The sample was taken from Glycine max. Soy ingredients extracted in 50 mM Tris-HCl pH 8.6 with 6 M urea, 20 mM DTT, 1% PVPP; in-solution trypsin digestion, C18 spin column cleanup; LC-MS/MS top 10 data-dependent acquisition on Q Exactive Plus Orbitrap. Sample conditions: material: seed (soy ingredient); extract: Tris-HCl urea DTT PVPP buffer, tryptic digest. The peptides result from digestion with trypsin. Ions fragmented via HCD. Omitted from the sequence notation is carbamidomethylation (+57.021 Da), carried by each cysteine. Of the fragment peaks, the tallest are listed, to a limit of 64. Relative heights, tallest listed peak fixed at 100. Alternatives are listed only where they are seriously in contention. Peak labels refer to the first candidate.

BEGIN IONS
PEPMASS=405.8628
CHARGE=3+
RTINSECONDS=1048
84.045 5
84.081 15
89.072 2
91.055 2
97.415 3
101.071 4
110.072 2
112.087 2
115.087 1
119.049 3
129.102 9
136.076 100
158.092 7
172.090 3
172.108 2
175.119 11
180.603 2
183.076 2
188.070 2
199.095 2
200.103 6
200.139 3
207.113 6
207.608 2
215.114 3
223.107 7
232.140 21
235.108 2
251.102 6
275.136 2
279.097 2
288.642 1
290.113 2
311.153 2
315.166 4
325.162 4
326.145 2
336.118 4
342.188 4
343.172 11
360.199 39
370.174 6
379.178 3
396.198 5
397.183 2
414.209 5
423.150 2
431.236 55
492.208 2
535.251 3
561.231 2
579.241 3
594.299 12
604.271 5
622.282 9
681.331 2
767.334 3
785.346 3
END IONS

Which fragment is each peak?
175.119 y(1) +R, 232.140 y(2) +G, 360.199 y(3) +Q, 180.603 y(3)^2+, 431.236 y(4) +A, 594.299 y(5) +Y, 681.331 y(6) +S, 200.139 b(2) +AK, 315.166 b(3) +D, 535.251 b(5) +YG, 622.282 b(6) +S, 785.346 b(7) +Y, 158.092 y(1)-NH3, 215.114 y(2)-NH3, 342.188 y(3)-H2O, 343.172 y(3)-NH3, 172.090 y(3)-NH3^2+, 414.209 y(4)-NH3, 207.608 y(4)-NH3^2+, 604.271 b(6)-H2O, 767.334 b(7)-H2O, 172.108 internal AQ-CO, 200.103 internal AQ, 207.113 internal YA-CO, 223.107 internal SY-CO, 235.108 internal YA, 251.102 internal SY, 279.097 internal DY, 336.118 internal DYG, 423.150 internal DYGS, 84.045 imm. Q-NH3, 84.081 imm. K-NH3, 101.071 imm. Q, 112.087 imm. R-NH3, 136.076 imm. Y

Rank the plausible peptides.
AKDYGSYAQGR
Confidence: almost certain
Competing matches: none

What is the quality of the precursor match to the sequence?
We calculate m/z 405.8633, so the error is -1.2 ppm.

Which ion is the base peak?
The peak at m/z 136.076 is the ion imm. Y, which here means the immonium ion of tyrosine.